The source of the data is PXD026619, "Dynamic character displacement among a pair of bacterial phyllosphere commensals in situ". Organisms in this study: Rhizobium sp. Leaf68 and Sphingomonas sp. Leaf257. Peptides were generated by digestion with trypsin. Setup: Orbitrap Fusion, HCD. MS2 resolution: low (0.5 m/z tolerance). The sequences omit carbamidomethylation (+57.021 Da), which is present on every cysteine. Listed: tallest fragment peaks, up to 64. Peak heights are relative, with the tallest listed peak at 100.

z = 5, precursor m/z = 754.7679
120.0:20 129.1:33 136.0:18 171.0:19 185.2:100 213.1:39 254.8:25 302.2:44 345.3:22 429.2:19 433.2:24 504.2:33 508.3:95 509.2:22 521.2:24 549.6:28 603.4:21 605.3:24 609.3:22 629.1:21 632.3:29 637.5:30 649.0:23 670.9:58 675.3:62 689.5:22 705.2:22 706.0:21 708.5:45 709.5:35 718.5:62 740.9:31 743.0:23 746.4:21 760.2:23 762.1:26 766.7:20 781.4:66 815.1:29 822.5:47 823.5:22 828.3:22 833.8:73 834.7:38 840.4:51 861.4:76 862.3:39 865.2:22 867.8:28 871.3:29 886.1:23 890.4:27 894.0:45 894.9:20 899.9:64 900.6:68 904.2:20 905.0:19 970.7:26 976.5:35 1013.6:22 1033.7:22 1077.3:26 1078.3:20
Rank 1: VIPGFMAQGGDPTGTGMSGSDKPNLKQEFNAEPHVR (very likely, 90%)
PTMs: none
Molecular formula: C162H253N47O53S2
Precursor error: +1.1 ppm
Backbone bonds with an ion: 14 of 35
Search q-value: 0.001
Precursor neutral mass: 3768.803 Da
Ions assigned: 508.3 = y(4), 254.8 = y(4) 2+, 637.5 = y(5), 708.5 = y(6), 822.5 = y(7), 904.2 = y(15) 2+, 1033.7 = y(18) 2+, 689.5 = y(18) 3+, 1077.3 = y(19) 2+, 718.5 = y(19) 3+, 781.4 = y(21) 3+, 815.1 = y(22) 3+, 833.8 = y(23) 3+, 867.8 = y(24) 3+, 899.9 = y(25) 3+, 976.5 = y(28) 3+, 213.1 = b(2), 185.2 = a(2), 120.0 = F immonium, 509.2 = y(4) iso1, 823.5 = y(7) iso1